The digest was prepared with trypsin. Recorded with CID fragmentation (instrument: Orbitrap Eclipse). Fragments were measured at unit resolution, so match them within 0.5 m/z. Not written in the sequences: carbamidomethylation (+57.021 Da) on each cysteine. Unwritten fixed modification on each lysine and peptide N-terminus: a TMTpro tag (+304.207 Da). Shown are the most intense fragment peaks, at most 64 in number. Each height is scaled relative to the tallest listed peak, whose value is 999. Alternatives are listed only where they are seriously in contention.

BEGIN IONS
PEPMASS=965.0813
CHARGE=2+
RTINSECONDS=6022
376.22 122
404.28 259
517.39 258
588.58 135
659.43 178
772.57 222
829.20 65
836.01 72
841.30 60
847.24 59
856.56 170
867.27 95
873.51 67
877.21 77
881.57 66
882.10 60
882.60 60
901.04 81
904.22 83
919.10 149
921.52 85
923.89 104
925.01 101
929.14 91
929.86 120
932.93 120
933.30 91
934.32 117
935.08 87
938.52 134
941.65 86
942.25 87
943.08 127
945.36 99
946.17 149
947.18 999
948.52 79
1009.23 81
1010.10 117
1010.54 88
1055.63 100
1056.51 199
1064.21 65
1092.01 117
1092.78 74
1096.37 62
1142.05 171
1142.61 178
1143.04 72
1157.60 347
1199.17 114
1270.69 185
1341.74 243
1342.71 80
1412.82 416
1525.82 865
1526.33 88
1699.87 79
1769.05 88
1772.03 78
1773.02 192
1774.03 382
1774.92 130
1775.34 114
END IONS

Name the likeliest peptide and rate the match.
VIAALTTVTCPLPLR
Reliability: confident

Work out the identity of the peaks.
856.56 [y7+], 1056.51 [y9+], 1157.60 [y10+], 1270.69 [y11+], 1341.74 [y12+], 1412.82 [y13+], 1525.82 [y14+], 404.28 [b1+], 517.39 [b2+], 659.43 [b4+], 772.57 [b5+], 873.51 [b6+], 938.52 [y8-NH3+], 1055.63 [b8-H2O+], 376.22 [a1+], 1342.71 [y12+ iso1]